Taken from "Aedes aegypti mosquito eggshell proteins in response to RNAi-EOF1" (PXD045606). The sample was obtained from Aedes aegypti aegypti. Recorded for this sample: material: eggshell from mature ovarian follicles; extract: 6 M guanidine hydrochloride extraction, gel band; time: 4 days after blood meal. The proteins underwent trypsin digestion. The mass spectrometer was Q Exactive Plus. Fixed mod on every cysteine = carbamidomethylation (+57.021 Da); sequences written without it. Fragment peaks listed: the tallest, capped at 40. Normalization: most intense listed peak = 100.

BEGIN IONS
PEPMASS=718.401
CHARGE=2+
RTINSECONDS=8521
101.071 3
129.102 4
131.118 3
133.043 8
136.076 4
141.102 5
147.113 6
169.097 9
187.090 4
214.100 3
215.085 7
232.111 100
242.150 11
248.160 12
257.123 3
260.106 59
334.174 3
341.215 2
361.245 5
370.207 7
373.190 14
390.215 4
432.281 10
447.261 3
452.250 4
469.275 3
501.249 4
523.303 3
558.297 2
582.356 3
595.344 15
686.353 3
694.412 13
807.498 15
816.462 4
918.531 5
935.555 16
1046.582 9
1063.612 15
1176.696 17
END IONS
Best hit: CVLQQIVYALTK
Probability: 99%
Mods: only the fixed ones; Calculated mass: 1434.7905 Da; Bond coverage: 10 of 11; From protein: Uncharacterized protein (110675154, A0A6I8TZZ5); Protein positions: 113-124; Measured neutral mass: 1434.787 Da
Fragment matches: y_1 at 147.113; y_2 at 248.160; y_3 at 361.245; y_4 at 432.281; y_5 at 595.344; y_6 at 694.412; y_7 at 807.498; y_8 at 935.555; y_9 at 1063.612; y_10 at 1176.696; b_2 at 260.106; b_3 at 373.190; b_4 at 501.249; y_1-H2O at 129.102; y_8-NH3 at 918.531; y_9-NH3 at 1046.582; y_9-H2O++ at 523.303; a_1 at 133.043; a_2 at 232.111; LQ internal at 242.150; QQ internal at 257.123; VYA internal at 334.174; VLQ internal at 341.215; LQQ internal at 370.207; IVYA internal at 447.261; VLQQ internal at 469.275; imm. Q at 101.071; imm. Y at 136.076